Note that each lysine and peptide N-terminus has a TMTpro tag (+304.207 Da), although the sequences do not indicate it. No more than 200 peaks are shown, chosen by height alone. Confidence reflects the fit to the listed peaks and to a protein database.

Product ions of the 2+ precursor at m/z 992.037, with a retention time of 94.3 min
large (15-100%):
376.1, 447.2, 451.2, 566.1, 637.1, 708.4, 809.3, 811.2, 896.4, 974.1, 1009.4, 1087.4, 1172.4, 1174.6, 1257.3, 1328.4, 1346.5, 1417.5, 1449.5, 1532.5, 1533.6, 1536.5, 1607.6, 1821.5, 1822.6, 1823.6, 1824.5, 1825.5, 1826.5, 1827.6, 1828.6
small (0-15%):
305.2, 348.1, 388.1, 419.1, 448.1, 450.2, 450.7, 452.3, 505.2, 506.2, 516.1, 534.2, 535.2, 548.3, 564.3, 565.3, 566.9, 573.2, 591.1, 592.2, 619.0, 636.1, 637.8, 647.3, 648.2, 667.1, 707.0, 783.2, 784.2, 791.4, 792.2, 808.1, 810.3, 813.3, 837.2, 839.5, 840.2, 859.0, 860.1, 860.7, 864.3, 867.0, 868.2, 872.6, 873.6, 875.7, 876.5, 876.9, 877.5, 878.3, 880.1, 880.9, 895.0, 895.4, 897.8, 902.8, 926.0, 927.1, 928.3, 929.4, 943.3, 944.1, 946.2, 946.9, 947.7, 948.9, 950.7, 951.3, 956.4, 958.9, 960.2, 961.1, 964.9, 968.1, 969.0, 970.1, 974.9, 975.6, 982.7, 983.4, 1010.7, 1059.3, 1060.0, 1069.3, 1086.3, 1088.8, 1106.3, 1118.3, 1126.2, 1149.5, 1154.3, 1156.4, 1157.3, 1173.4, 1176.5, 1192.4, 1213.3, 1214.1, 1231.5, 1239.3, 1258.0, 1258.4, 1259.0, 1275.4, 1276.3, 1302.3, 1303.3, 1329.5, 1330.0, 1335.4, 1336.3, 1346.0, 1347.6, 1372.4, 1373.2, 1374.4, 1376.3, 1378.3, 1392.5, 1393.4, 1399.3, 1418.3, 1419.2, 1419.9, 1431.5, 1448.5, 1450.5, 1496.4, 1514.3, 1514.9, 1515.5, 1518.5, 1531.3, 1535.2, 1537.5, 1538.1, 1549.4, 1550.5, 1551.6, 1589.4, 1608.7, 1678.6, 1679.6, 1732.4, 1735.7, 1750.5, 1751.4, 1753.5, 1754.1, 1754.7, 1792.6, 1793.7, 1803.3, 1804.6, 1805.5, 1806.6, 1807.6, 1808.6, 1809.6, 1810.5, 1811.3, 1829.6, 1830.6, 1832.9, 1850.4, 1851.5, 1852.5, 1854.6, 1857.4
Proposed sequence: AASGGYYISTAADK - 99%
PTMs: only the fixed ones; Monoisotopic mass: 1982.0606 Da; Matched intensity: 65%; Bonds covered: 13 of 13; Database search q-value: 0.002; Measured neutral mass: 1982.059 Da
Peaks accounted for: y1 at 451.2 | y2 at 566.1 | y3 at 637.1 | y4 at 708.4 | y5 at 809.3 | y6 at 896.4 | y7 at 1009.4 | y8 at 1172.4 | y9 at 1335.4 | y10 at 1392.5 | y11 at 1449.5 | y12 at 1536.5 | y13 at 1607.6 | b1 at 376.1 | b2 at 447.2 | b3 at 534.2 | b4 at 591.1 | b5 at 648.2 | b6 at 811.2 | b7 at 974.1 | b8 at 1087.4 | b9 at 1174.6 | b10 at 1275.4 | b11 at 1346.5 | b12 at 1417.5 | b13 at 1532.5 | y5-H2O at 791.4 | y6-H2O at 878.3 | y12-H2O at 1518.5 | b9-H2O at 1156.4 | b10-H2O at 1257.3 | b11-H2O at 1328.4 | a1 at 348.1 | a6 at 783.2 | p-H2O^2 at 982.7 | b2 13C at 448.1 | y1 13C at 452.3 | b3 13C at 535.2 | b4 13C at 592.2 | y5 13C at 810.3 | b7 13C at 974.9 | b9-H2O 13C at 1157.3 | y8 13C at 1173.4 | b10 13C at 1276.3 | b11-H2O 13C at 1329.5 | y9 13C at 1336.3 | b11 13C at 1347.6 | y10 13C at 1393.4 | b12 13C at 1418.3 | y11 13C at 1450.5 | b13 13C at 1533.6 | y12 13C at 1537.5 | y13 13C at 1608.7

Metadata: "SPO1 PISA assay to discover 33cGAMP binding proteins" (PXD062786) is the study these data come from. Species: Bacillus phage SPO1. The study asks which proteins in Bacillus phage SPO1-infected cell lysate bind the bacterial immune signal 3′3′-cGAMP, as part of discovering the anti-CBASS protein Acb4. Lysates were incubated with buffer, 3′3′-cGAMP or 3′3′-cGG, heated across a temperature gradient, and the soluble proteins were compared by TMT-multiplexed proteome integral solubility alteration (PISA) proteomics. Infected lysate plus ligand (200 µM) heated 48–58 °C; soluble fraction reduced, alkylated, precipitated, trypsin/LysC digested, TMTpro 16-plex labelled, pooled, high-pH fractionated (6); Orbitrap Eclipse with FAIMS, 180-min nanoLC, SPS-MS3 quantification. For digestion, trypsin was used. Fragmentation by CID; spectra measured on Orbitrap Eclipse. MS2 resolution: low (0.5 m/z tolerance).